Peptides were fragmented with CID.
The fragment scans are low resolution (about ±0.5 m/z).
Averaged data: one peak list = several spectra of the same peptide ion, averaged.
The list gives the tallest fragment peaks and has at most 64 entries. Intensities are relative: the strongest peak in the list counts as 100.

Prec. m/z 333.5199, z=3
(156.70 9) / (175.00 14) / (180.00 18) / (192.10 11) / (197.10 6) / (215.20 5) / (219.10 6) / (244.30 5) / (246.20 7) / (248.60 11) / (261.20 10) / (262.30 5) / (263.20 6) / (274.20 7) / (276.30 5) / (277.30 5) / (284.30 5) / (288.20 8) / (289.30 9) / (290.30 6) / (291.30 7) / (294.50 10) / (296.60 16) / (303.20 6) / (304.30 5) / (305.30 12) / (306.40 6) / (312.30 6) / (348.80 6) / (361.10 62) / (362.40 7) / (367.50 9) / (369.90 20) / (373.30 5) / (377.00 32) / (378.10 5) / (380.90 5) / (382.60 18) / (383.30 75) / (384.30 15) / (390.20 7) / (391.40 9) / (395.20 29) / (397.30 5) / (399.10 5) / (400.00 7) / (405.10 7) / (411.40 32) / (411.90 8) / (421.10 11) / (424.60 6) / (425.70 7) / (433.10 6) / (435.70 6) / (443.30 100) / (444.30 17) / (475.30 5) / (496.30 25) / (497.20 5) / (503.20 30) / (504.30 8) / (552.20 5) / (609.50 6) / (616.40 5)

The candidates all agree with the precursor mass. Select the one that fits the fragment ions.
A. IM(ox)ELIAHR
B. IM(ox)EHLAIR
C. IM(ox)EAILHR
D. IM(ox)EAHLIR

The answer is IM(ox)ELIAHR, option A. In terms of matched b and y ions, the counts are 15 for A, 9 for B, 10 for C and 8 for D.

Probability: 0.99
Labelled peaks:
175.00  y1
312.30  y2
156.70  y2^2+
383.30  y3
192.10  y3^2+
496.30  y4
248.60  y4^2+
609.50  y5
305.30  y5^2+
369.90  y6^2+
443.30  y7^2+
261.20  b2
390.20  b3
503.20  b4
616.40  b5
384.30  y3 13C
497.20  y4 13C
504.30  b4 13C